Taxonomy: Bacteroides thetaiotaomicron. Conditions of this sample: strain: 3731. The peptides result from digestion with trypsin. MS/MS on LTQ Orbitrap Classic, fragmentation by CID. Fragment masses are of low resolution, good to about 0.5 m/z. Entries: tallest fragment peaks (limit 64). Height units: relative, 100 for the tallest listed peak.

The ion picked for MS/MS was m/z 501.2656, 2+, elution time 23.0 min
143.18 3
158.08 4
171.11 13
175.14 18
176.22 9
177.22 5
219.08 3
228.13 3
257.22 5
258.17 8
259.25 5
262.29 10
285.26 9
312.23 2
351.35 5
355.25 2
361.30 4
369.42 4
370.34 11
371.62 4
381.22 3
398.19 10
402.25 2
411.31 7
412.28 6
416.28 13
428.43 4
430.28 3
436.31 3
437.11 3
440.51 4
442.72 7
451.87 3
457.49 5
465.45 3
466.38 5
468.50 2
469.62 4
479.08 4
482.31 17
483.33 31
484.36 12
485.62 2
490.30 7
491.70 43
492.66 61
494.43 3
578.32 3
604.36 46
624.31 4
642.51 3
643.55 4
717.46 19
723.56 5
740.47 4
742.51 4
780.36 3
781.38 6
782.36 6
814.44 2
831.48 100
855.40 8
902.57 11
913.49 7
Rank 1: VANINEVDK, very high, 99%
Calculated monoisotopic mass: 1000.5189 Da
Intensity explained: 55%
Bond coverage: 8 of 8
Peak assignments: 831.48 y(7), 492.66 precursor-H2O(2+), 604.36 y(5), 717.46 y(6), 171.11 b(2), 416.28 y(7)(2+), 902.57 y(8), 370.34 a(4), 398.19 b(4), 262.29 y(2), 285.26 b(3), 855.40 b(8), 490.30 y(4), 257.22 a(3), 740.47 b(7), 361.30 y(3), 624.31 b(6)-NH3, 143.18 a(2), 494.43 b(5)-H2O, 381.22 b(4)-NH3, 814.44 y(7)-NH3